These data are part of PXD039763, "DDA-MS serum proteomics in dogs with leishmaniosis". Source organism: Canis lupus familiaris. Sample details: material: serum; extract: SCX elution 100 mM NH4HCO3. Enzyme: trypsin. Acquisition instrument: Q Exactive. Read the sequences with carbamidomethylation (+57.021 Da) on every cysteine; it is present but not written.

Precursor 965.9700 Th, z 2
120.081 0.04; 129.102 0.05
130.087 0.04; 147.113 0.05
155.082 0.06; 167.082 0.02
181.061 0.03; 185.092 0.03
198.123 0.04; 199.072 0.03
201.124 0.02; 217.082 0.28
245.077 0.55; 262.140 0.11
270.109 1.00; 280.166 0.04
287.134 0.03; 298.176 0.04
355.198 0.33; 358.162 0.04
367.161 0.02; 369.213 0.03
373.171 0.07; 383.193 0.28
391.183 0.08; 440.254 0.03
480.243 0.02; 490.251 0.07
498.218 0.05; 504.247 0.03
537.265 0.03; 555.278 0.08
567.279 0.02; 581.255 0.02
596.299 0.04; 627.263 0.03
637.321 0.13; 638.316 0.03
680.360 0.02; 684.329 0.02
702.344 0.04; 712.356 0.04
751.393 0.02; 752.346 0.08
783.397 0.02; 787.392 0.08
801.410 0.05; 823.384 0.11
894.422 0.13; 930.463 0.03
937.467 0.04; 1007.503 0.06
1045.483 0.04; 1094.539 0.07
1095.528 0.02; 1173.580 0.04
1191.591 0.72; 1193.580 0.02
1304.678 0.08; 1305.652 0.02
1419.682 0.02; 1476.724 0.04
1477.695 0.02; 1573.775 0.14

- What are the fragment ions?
  - F immonium, 120.081
- y1-H2O, 129.102
- y1-NH3, 130.087
- y1, 147.113
- internal-PG, 155.082
- internal-PS-H2O, 167.082
- internal-PS, 185.092
- internal-SL, 201.124
- a2, 217.082
- b2, 245.077
- y2, 262.140
- internal-PGD, 270.109
- internal-LPS-H2O, 280.166
- internal-LPS, 298.176
- b3, 358.162
- internal-PSLA, 369.213
- y3-H2O, 373.171
- internal-LPGD, 383.193
- y3, 391.183
- internal-PSLAA, 440.254
- internal-PGDLP, 480.243
- y4, 490.251
- internal-PSLAAD, 555.278
- internal-PGDLPS, 567.279
- y11++, 596.299
- b6, 627.263
- y5, 637.321
- y6, 752.346
- y15++, 787.392
- y7, 823.384
- y8, 894.422
- y9, 1007.503
- y10, 1094.539
- y11-H2O, 1173.580
- y11, 1191.591
- y12, 1304.678
- y14, 1476.724
- y15, 1573.775

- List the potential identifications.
  DELPGDLPSLAADFVEDK (99%)